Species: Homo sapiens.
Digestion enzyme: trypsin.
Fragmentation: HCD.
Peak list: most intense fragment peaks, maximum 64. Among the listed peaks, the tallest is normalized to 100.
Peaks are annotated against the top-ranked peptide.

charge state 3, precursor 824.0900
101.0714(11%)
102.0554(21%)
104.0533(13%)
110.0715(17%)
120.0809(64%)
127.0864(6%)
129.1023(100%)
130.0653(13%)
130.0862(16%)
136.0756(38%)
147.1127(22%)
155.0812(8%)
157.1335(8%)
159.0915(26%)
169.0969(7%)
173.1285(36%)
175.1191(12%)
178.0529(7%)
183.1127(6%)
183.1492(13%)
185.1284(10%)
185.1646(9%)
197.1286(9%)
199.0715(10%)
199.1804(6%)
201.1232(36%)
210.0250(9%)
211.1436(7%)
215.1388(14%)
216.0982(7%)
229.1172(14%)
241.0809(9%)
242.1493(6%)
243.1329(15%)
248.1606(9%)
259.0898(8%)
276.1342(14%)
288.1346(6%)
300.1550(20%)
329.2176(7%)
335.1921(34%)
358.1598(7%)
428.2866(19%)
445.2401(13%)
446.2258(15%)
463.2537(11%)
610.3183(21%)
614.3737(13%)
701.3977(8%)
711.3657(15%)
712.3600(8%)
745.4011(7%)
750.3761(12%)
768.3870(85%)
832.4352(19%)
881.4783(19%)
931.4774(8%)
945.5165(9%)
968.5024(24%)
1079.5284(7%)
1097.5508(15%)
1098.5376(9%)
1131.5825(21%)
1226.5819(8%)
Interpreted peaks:
129.1023: y1-H2O
768.3870: y7
120.0809: imm. F
173.1285: a2
201.1232: b2
335.1921: y3
968.5024: y9
147.1127: y1
102.0554: imm. E
610.3183: y5
1131.5825: b10
300.1550: int LAD
881.4783: y8
832.4352: b7
428.2866: b4
130.0862: y1-NH3
446.2258: y4-NH3
711.3657: y6
243.1329: int LE
1097.5508: y10
276.1342: int FQ
229.1172: int DL
215.1388: int LE-CO
445.2401: y4-H2O
104.0533: imm. M
750.3761: y7-H2O
463.2537: y4
101.0714: imm. Q
185.1284: int LA
248.1606: y2
241.0809: int EE-H2O
945.5165: b8
259.0898: int EE
1226.5819: y11
701.3977: b6
157.1335: int LA-CO
1079.5284: y10-H2O
216.0982: int QS
329.2176: b3
358.1598: int DLE
183.1127: b2-H2O
Peptide: SLKVWSMLADLEESLGTFQSTK 0.99
Mods: none; Molecular formula: C110H176N26O36S; Theoretical neutral mass: 2469.2461 Da; Mass error: +0.8 ppm; Cleavages seen: 18 of 21; Taxon: Homo sapiens; Precursor neutral mass: 2469.248 Da; Order not fixed by the main ion series: S1-L2, W5-S6, A9-D10